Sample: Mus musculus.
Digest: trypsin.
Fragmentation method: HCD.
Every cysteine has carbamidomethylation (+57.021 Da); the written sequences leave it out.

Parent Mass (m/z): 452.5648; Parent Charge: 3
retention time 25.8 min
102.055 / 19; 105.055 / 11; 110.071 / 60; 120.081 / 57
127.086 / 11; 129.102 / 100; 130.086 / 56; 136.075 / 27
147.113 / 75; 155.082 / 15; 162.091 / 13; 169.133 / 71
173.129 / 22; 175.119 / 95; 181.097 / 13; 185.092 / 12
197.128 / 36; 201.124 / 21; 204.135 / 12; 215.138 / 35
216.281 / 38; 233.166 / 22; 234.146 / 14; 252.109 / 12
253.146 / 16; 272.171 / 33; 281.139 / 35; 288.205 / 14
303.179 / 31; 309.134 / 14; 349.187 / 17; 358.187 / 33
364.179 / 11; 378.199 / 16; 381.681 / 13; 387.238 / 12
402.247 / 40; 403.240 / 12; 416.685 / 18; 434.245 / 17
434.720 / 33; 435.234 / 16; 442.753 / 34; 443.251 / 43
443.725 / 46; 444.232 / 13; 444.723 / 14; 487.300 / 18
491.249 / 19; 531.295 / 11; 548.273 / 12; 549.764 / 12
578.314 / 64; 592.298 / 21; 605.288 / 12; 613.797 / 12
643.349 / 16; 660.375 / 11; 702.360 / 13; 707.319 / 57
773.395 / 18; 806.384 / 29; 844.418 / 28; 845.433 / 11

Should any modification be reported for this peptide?
No, none to report.

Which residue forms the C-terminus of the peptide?
Arginine, i.e. R.

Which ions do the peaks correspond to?
175.119: y1 +R
303.179: y2 +Q
402.247: y3 +V
531.295: y4 +E
773.395: y6 +NQ
844.418: y7 +A
491.249: y8^2 +H
548.273: y9^2 +N
378.199: y6-H2O^2
233.166: a2
102.055: imm E
110.071: imm H
120.081: imm F

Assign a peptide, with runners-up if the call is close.
LFNHANQEVQR - secure